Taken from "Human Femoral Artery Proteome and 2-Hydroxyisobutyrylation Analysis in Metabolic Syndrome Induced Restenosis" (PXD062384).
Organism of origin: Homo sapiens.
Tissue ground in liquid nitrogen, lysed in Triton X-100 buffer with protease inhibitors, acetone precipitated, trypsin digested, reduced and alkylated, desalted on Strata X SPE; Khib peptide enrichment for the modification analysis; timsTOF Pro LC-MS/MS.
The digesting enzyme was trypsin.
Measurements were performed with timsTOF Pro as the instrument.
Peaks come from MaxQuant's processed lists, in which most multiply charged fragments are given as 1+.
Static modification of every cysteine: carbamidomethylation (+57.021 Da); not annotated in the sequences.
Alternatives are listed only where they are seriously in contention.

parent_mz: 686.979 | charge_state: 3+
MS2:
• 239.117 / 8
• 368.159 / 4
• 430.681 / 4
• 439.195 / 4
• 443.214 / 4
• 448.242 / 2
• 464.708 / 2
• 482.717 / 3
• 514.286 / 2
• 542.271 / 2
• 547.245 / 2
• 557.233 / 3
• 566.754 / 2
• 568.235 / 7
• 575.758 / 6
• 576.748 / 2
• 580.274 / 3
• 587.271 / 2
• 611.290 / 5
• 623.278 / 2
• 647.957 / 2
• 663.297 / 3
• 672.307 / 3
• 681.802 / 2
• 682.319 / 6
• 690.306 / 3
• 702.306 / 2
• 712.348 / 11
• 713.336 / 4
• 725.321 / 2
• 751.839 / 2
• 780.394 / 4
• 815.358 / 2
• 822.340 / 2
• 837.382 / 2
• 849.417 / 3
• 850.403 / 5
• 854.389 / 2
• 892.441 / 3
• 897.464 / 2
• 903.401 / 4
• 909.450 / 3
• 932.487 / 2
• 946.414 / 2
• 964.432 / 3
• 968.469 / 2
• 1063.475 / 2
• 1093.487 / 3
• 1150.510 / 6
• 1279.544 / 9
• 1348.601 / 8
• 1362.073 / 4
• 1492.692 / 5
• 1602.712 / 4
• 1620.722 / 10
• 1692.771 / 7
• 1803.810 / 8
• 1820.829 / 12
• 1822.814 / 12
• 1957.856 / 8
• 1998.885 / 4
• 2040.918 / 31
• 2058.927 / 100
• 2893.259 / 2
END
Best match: THEAEIVEGEN[Deamidated]HTYCIR, fairly confident, 95%
Modifications: deamidation on N11; Elemental formula: C86H131N25O32S; Monoisotopic mass: 2057.9113 Da; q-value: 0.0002; From protein: Filamin-A (FLNA, P21333); Protein positions: 2185-2201
Explained peaks:
239.117 b2+
368.159 b3+
439.195 b4+
443.214 int(EAEI)
448.242 y3+
482.717 y7++
547.245 y8++
566.754 y9-H2O++
568.235 b5+
575.758 y9++
611.290 y4+
663.297 b6-H2O+
712.348 y5+
780.394 b7+
837.382 y14-H2O++
849.417 y6+
909.450 b8+
946.414 y7-H2O+
964.432 y7+
1093.487 y8+
1150.510 y9+
1279.544 y10+
1602.712 y13-H2O+
1620.722 y13+
1803.810 y15-NH3+
1820.829 y15+
1957.856 y16+
2058.927 prec+